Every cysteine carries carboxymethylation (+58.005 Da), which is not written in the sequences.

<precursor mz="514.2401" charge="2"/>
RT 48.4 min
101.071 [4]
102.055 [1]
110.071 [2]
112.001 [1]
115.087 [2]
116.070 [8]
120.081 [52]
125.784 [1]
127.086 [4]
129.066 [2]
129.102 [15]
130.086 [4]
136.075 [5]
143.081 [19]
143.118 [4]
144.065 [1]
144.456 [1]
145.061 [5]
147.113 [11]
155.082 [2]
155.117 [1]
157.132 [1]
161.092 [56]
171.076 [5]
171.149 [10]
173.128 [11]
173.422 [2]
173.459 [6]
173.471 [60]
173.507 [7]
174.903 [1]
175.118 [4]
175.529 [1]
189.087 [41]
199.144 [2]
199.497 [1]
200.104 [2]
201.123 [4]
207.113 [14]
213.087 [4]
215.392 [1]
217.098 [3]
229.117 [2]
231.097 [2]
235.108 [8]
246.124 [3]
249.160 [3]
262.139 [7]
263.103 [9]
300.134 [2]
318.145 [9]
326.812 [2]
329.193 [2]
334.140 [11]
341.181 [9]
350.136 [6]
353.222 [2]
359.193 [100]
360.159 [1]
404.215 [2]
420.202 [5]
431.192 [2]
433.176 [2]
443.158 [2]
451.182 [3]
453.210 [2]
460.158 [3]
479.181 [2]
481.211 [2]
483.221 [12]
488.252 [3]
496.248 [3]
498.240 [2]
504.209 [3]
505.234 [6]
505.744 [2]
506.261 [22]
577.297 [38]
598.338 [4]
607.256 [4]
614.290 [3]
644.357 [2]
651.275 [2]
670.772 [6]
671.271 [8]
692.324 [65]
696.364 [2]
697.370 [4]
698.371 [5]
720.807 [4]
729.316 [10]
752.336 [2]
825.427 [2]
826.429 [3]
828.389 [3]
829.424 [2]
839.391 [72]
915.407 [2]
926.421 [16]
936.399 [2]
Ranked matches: {"TSFDAFPDK": "99%"}
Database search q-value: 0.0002; Neutral mass: 1026.466 Da
Labelled peaks: {"120.081": "immonium F", "129.102": "y1-H2O", "130.086": "y1-NH3", "147.113": "y1", "161.092": "a2", "171.076": "b2-H2O", "189.087": "b2", "207.113": "internal SF-CO", "213.087": "internal PD", "217.098": "internal SF-H2O", "235.108": "internal SF", "262.139": "y2", "263.103": "internal FD", "318.145": "b3-H2O", "334.140": "internal FDA", "341.181": "y3-H2O", "350.136": "internal SFD", "359.193": "y3", "420.202": "y7 2+", "431.192": "internal DAFP", "433.176": "b4-H2O", "451.182": "b4", "481.211": "internal FDAF", "488.252": "y4-H2O", "504.209": "b5-H2O", "505.234": "parent-H2O 2+", "506.261": "y4", "577.297": "y5", "651.275": "b6-H2O", "692.324": "y6", "839.391": "y7", "926.421": "y8"}

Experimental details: The origin of the sample is Sus scrofa. The sample: material: small intestinal submucosa; treatment: decellularized (commercial). Enzyme: trypsin. Mass spectrometer used: Orbitrap Fusion.